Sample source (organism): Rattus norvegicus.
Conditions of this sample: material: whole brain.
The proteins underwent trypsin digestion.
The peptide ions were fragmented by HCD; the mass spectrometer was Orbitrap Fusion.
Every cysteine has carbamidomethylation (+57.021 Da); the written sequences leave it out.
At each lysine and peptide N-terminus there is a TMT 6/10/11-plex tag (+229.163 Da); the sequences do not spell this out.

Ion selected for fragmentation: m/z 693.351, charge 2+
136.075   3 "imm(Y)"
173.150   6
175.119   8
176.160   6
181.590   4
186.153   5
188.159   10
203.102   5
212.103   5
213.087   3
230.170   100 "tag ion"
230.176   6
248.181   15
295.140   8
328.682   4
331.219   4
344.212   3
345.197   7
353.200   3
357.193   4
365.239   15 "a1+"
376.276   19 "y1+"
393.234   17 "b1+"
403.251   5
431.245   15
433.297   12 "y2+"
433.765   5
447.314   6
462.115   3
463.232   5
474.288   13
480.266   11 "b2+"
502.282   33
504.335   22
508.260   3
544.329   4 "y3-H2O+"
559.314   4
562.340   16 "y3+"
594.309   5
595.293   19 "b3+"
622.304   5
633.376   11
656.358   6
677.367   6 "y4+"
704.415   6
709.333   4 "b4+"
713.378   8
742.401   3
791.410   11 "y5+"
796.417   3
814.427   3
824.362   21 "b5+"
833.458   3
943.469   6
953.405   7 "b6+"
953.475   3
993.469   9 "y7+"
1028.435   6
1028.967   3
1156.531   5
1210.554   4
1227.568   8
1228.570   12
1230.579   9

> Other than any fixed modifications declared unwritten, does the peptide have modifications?
No, nothing to report.

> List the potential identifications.
YSDNDEGK
Confidence: high
Other contenders: none

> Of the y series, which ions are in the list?
y1, y2, y3, y4, y5 and y7.

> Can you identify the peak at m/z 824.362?
It is b5+ at m/z 824.362: the first 5 residues (YSDND), charge 1+.